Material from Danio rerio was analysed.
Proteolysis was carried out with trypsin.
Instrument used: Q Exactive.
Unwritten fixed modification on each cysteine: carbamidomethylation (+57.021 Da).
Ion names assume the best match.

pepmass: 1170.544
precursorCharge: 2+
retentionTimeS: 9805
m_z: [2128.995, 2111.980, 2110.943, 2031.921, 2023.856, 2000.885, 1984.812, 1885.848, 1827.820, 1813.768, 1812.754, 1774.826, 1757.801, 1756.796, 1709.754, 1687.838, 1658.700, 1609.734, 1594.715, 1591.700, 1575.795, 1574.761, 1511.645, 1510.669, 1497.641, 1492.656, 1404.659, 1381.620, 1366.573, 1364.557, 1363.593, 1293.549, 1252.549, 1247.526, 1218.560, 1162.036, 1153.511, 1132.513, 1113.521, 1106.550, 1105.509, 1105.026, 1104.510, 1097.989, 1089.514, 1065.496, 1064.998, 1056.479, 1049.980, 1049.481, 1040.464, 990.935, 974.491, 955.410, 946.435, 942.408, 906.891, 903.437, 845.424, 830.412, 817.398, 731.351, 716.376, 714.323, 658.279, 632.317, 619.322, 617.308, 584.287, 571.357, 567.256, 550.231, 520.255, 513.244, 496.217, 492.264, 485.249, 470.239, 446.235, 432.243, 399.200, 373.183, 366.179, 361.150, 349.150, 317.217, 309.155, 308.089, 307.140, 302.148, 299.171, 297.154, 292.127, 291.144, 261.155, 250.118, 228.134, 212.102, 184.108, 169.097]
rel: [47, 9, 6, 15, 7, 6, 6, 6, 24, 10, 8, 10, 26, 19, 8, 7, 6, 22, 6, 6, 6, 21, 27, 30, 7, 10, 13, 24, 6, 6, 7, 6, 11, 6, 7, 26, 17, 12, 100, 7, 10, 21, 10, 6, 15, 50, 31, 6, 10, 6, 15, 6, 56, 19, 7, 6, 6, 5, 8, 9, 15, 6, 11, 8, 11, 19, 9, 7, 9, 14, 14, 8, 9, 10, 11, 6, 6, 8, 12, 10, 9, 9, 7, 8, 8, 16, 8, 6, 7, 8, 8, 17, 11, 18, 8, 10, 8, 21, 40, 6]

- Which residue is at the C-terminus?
  K, that is, lysine.

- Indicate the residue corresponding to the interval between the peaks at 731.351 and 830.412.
  Gap 99.061: valine (V), residue mass 99.068.

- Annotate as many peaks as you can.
  y3 317.217; y4 432.243; y6 632.317; y8 903.437; y9 974.491; y10 1089.514; y11 1218.560; y12 1381.620; y13 1510.669; y14 1609.734; y15 1756.796; y16 1827.820; y18 2031.921; y19 2128.995; y19 2+ 1064.998; y20 2+ 1113.521; b2 212.102; b3 309.155; b4 366.179; b5 513.244; b6 584.287; b7 731.351; b8 830.412; b12 1366.573; b18 2023.856; y12-H2O 1363.593; y13-H2O 1492.656; y14-H2O 1591.700; y19-H2O 2110.943; y19-NH3 2111.980; y19-NH3 2+ 1056.479; b3-H2O 291.144; b3-NH3 292.127; b4-NH3 349.150; b5-NH3 496.217; b6-NH3 567.256; b7-NH3 714.323; b10-H2O 1104.510; b10-NH3 1105.509; a2 184.108; a5 485.249; precursor-NH3 2+ 1162.036; internal PGF 302.148; internal PGFA 373.183; internal PPGF 399.200; internal PPGFA 470.239; internal PGFAF 520.255; internal PPGFAF 617.308; internal PGFAFV 619.322; y19 2+ isotope 1065.496; y15 isotope 1757.801

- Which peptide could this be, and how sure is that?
  NPPGFAFVEYEDARDAEDAVK
Posterior probability: 0.99
Could also be: nothing close

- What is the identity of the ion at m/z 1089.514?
  Ion y10 is the peak at m/z 1089.514: the last 10 residues (DARDAEDAVK), charge 1+.

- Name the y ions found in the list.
  y3, y4, y6, y8, y9, y10, y11, y12, y13, y14, y15, y16, y18, y19 and y20.

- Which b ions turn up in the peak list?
  b2, b3, b4, b5, b6, b7, b8, b12 and b18.

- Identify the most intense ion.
  You are looking at y20 2+ at m/z 1113.521, which corresponds to the last 20 residues (PPGFAFVEYEDARDAEDAVK), charge 2+.